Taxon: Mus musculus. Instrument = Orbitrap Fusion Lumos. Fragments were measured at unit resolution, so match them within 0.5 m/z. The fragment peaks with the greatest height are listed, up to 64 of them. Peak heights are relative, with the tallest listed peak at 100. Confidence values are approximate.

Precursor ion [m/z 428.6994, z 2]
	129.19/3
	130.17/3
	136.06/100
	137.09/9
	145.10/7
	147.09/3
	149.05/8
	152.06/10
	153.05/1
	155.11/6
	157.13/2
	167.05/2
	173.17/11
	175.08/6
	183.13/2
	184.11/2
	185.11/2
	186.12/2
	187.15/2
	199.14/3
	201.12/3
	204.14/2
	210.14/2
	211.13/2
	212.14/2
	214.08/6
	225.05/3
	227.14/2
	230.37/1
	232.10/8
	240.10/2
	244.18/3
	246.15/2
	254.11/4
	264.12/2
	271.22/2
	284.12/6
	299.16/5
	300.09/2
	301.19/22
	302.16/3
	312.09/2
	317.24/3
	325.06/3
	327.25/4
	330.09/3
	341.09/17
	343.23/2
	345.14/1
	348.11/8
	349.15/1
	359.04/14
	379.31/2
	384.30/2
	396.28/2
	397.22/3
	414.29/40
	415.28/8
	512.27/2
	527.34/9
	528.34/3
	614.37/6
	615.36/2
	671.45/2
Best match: SGSIIGS[Phospho]R
Probability: 99%
Formula: C31H58N11O15P
Monoisotopic mass: 855.3851 Da
Source protein: Serine/arginine-rich splicing factor 7 (Srsf7, Q8BL97)
Organism: Mus musculus
Neutral mass: 855.384 Da
Annotation: 175.08 = y1 | 145.10 = b2 | 232.10 = b3 | 244.18 = y2-H3PO4 | 325.06 = y2-NH3 | 301.19 = y3-H3PO4 | 414.29 = y4-H3PO4 | 527.34 = y5-H3PO4 | 614.37 = y6-H3PO4 | 671.45 = y7-H3PO4 | 214.08 = b3-H2O | 327.25 = b4-H2O | 204.14 = a3 | 415.28 = y4-H3PO4 isotope | 528.34 = y5-H3PO4 isotope | 615.36 = y6-H3PO4 isotope